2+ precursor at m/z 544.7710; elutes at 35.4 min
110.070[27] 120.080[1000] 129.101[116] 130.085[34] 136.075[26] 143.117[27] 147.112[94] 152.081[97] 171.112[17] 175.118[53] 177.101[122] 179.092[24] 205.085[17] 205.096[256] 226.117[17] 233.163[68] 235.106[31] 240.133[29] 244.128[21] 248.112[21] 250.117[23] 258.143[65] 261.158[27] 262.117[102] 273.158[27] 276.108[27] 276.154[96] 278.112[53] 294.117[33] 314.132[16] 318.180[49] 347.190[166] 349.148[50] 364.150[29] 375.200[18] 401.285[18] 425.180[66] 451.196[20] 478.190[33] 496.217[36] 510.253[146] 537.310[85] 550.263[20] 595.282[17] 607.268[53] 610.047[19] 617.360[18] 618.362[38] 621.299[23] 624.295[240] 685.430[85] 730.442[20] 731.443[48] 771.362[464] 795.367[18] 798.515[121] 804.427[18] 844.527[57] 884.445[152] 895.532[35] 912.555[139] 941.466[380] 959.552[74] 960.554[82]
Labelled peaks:
147.112: y1 +K
276.154: y2 +E
347.190: y3 +A
510.253: y4 +Y
624.295: y5 +N
771.362: y6 +F
884.445: y7 +L
941.466: y8 +G
205.096: b2 +FG
318.180: b3 +L
129.101: y1-H2O
130.085: y1-NH3
258.143: y2-H2O
607.268: y5-NH3
177.101: a2
143.117: GL-CO internal
171.112: GL internal
233.163: LF-CO internal
235.106: YA internal
250.117: NY-CO internal
261.158: LF internal
262.117: FN internal
278.112: NY internal
349.148: NYA internal
364.150: YAE internal
375.200: LFN internal
425.180: FNY internal
478.190: NYAE internal
496.217: FNYA internal
120.080: F immonium
136.075: Y immonium
Best hit: FGLFNYAEK (99%)
Elemental formula: C53H73N11O14
Precursor mass error: -5.9 ppm
Bond coverage: 8 of 8
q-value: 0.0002

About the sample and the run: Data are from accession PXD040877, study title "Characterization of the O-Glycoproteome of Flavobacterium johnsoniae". Biological source: Flavobacterium johnsoniae UW101. Recorded for this sample: strain: UW101; material: soluble fraction; extract: SDS-PAGE gel bands, trypsin digest. Cleaved with trypsin. Mass spectrometer used: Orbitrap Fusion Lumos.